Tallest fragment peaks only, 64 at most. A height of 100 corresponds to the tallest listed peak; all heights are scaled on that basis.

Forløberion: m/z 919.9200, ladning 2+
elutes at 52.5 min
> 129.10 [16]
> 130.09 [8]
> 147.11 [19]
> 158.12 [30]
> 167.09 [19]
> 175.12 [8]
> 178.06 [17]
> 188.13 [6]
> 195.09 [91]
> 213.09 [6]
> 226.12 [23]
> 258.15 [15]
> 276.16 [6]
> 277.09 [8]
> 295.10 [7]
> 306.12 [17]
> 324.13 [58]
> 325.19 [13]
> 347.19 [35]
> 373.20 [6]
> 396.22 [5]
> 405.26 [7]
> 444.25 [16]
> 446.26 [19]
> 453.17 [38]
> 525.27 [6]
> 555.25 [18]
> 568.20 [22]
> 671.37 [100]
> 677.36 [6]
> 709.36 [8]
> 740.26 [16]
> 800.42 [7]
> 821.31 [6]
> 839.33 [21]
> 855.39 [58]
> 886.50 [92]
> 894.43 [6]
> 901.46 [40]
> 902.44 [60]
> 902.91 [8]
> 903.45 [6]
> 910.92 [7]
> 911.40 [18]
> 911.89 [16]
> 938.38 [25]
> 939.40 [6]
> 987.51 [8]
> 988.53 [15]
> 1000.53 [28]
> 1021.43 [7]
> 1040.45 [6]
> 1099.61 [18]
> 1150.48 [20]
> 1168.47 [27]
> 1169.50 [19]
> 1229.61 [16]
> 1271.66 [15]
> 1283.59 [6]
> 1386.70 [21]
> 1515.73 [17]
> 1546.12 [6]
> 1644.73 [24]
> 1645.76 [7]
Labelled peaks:
129.10: y1-18
130.09: y1-17
147.11: y1
167.09: a2
195.09: b2
226.12: internal PQ
258.15: y2-18
276.16: y2
306.12: b3-18
324.13: b3
325.19: internal PQV
347.19: y3
396.22: internal PQVA
446.26: y4
453.17: b4
525.27: internal PQVAE
568.20: b5
671.37: y6
740.26: b7
800.42: y7
821.31: b8-18
839.33: b8
901.46: y8
910.92: prec-18^2+
911.40: prec-17^2+
938.38: b9
1000.53: y9
1021.43: b10-18
1099.61: y10
1150.48: b11-18
1168.47: b11
1271.66: y12
1386.70: y13
1515.73: y14
1644.73: y15
Potential peptides:
1) GHEEN(+0.98)GDVVTEPQVAEK (prob. 0.99)
PTMs: deamidation on N5
Calculated mass: 1837.8330 Da
Precursor error: -4.1 ppm
Explained intensity: 64%
Protein match: ATP-binding cassette sub-family F member 2 (ABCF2, Q9UG63)
Protein's organism: Homo sapiens
Order not fixed by the main ion series: G1-H2, G6-D7, P12-Q13

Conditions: Biological source: Homo sapiens. Sample details: run type: fraction series; strain: HEK293; material: cells; dose: 250 µg peptide; fraction: 02. Digested with trypsin. Fragmentation was done with HCD.